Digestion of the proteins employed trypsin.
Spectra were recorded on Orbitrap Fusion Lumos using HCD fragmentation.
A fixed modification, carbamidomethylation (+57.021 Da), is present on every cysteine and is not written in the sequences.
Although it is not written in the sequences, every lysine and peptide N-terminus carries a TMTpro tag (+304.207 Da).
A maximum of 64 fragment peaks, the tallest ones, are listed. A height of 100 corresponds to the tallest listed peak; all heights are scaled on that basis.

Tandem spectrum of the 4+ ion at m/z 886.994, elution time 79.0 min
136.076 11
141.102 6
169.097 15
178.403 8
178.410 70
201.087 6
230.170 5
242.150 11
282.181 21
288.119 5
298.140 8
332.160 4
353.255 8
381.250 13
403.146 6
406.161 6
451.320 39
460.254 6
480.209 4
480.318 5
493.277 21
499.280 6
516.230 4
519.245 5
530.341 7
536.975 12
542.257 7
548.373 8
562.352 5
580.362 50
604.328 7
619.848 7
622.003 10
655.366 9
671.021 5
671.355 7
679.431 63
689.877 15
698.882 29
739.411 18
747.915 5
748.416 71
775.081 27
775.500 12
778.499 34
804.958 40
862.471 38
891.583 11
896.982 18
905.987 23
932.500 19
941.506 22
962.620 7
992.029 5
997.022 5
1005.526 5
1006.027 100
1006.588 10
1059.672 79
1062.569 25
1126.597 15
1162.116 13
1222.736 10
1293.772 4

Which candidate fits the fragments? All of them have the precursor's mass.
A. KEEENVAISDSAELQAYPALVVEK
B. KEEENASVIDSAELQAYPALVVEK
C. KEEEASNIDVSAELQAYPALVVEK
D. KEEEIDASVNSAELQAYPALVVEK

Option: B; peptide: KEEENASVIDSAELQAYPALVVEK.

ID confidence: very high
Interpreted peaks: 1006.027 -> b13²⁺, 1059.672 -> y7, 748.416 -> b8²⁺, 679.431 -> y3, 580.362 -> y2, 804.958 -> b9²⁺, 451.320 -> y1, 862.471 -> b10²⁺, 778.499 -> y4, 698.882 -> b7²⁺, 1062.569 -> b14²⁺, 905.987 -> b11²⁺, 941.506 -> b12²⁺, 282.181 -> int. PAL, 932.500 -> b12-H2O²⁺, 896.982 -> b11-H2O²⁺, 739.411 -> b8-H2O²⁺, 169.097 -> int. PA, 1126.597 -> b15²⁺, 689.877 -> b7-H2O²⁺, 1162.116 -> b16²⁺, 381.250 -> int. PALV, 242.150 -> int. LQ, 136.076 -> Y immonium, 891.583 -> y5, 1222.736 -> y8, 655.366 -> b6²⁺, 530.341 -> y7²⁺, 962.620 -> y6, 619.848 -> b5²⁺, 141.102 -> int. PA-CO, 201.087 -> int. AE, 403.146 -> int. DSAE, 480.318 -> int. PALVV, 562.352 -> y2-H2O, 997.022 -> b13-H2O²⁺, 288.119 -> int. SAE, 332.160 -> int. AYP, 1293.772 -> y9